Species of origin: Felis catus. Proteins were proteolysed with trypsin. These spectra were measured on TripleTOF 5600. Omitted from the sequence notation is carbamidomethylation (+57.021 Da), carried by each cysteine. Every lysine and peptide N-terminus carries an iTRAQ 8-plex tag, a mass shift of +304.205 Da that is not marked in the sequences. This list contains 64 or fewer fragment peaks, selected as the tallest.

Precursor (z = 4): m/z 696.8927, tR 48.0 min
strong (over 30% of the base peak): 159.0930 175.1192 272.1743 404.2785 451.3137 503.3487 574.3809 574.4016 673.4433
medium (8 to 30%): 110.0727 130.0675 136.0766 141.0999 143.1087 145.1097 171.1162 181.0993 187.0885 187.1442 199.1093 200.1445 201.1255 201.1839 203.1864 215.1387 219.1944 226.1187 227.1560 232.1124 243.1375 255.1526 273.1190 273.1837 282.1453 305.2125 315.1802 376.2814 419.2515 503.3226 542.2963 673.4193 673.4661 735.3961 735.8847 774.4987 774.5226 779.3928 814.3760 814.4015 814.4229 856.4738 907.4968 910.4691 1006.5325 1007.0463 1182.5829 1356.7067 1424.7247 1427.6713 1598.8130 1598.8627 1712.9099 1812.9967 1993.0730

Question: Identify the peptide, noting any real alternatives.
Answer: VVAVTPTTLELSWLRPQAEVDR (0.99)

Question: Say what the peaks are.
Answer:
m/z 404.28: b1
m/z 503.35: b2
m/z 574.38: b3
m/z 175.12: y1
m/z 159.09: W immonium
m/z 673.47: b4
m/z 814.40: y7
m/z 1356.71: y11
m/z 1598.81: y13
m/z 305.21: intact tag
m/z 215.14: internal-TL
m/z 735.40: y12 2+
m/z 376.28: a1
m/z 542.30: y9 2+
m/z 187.14: internal-TL-CO
m/z 226.12: internal-PQ
m/z 774.50: b5
m/z 273.12: y2-NH3
m/z 1993.07: y17-H2O
m/z 856.47: y14 2+

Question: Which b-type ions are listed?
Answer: b1, b2, b3, b4 and b5.

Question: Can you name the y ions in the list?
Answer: y1, y7, y9, y11, y12, y13 and y14.

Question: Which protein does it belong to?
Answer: Tenascin XB (TNXB, A0ABI7YZP1), residues 847 to 868.

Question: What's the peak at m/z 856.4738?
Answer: m/z 856.4738: y14 2+, the last 14 residues (LELSWLRPQAEVDR), charge 2+.